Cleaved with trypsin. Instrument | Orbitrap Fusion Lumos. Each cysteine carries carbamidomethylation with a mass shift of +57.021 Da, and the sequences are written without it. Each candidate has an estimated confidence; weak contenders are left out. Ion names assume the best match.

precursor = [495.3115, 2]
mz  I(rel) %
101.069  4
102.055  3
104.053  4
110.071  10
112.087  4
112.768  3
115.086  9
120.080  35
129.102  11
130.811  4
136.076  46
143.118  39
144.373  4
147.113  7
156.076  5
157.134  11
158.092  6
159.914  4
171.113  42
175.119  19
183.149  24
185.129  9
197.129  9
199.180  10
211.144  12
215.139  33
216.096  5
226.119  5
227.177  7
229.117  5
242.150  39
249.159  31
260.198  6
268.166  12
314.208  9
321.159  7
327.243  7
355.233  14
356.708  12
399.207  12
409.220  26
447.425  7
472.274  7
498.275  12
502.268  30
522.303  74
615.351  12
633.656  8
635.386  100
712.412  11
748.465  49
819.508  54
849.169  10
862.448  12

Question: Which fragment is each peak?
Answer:
  175.119 y1+
  409.220 y3+
  522.303 y4+
  635.386 y5+
  748.465 y6+
  819.508 y7+
  171.113 b2+
  242.150 b3+
  355.233 b4+
  158.092 y1-NH3+
  321.159 y2-NH3+
  143.118 a2+
  157.134 int. LA-CO
  185.129 int. LA
  199.180 int. LI-CO
  227.177 int. LI
  112.087 immonium R-NH3
  136.076 immonium Y

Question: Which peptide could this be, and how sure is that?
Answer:
#1 GLALILAYR, probability 99%

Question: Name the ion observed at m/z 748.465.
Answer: Peak m/z 748.465 -> y6+: the last 6 residues (LILAYR), charge 1+.

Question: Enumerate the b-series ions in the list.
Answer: b2, b3 and b4.